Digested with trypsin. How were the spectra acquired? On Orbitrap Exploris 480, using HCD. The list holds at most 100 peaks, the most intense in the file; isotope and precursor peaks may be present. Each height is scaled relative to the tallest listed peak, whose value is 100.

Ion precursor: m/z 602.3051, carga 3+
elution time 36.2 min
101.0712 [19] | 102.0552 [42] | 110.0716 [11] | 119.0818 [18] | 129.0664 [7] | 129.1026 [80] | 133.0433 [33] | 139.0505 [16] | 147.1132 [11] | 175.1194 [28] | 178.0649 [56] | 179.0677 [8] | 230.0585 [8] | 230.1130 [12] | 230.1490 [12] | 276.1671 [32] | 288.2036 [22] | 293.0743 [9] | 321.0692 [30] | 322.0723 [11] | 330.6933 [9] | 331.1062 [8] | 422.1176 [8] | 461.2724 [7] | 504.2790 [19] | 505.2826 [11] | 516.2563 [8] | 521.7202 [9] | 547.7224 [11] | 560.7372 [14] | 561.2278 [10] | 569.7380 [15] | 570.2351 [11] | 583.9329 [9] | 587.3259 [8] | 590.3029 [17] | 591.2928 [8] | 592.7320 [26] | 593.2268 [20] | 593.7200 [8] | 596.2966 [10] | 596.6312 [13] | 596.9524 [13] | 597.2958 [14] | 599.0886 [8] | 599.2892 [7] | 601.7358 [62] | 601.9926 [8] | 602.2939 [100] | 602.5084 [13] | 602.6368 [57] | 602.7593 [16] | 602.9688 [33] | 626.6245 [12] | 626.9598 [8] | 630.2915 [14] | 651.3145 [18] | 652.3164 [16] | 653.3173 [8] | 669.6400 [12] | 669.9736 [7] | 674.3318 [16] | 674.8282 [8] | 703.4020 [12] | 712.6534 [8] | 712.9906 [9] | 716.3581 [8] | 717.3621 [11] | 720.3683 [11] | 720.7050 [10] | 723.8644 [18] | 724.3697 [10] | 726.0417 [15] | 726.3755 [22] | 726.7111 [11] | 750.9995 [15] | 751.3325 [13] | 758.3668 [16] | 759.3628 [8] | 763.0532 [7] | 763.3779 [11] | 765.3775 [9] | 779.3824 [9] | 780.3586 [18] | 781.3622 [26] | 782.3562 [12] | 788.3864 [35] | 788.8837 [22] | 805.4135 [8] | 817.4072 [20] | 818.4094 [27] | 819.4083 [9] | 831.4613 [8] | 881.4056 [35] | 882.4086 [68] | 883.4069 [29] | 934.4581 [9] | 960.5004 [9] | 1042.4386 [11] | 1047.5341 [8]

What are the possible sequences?
1. TKEVGQDIQ[Deamidated]SKAQDTR [very likely]

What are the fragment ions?
imm Q	101.0712
imm E	102.0552
y1	175.1194
b2	230.1490
y2	276.1671
precursor-H2O 3+	596.2966
precursor-NH3 3+	596.6312
y12 2+	674.3318
y12 2+ isotope	674.8282
y13 2+	723.8644
y13 2+ isotope	724.3697
b7	758.3668
b14 2+	765.3775
y14-H2O 2+	779.3824
y14 2+	788.3864
y14 2+ isotope	788.8837
y7	805.4135
y8	934.4581
y9	1047.5341